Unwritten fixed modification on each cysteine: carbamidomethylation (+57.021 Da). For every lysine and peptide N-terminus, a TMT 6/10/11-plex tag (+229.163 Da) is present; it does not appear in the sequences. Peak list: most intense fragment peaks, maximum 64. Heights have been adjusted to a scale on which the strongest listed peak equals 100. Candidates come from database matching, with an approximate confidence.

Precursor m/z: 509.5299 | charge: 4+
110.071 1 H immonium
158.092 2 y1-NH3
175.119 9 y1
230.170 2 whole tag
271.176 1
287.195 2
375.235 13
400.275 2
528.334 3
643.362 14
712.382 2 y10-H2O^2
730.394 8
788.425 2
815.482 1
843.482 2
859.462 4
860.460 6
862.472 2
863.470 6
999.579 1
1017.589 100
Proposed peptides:
#1 YNSHSLENESIKR (0.60)

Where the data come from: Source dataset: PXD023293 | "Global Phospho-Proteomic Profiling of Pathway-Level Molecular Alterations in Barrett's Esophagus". The analysed material came from Homo sapiens. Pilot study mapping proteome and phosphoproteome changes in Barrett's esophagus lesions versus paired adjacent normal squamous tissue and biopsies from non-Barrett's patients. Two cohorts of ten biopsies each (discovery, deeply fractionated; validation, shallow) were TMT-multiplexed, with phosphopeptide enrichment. Sample conditions: material: esophageal biopsy; multiplexed: Barrett's esophagus, paired adjacent normal and non-Barrett's control biopsies. The enzyme used for digestion was trypsin. Spectra from Q Exactive HF-X. Fragments with a clear isotope pattern were recalculated as singly charged ions.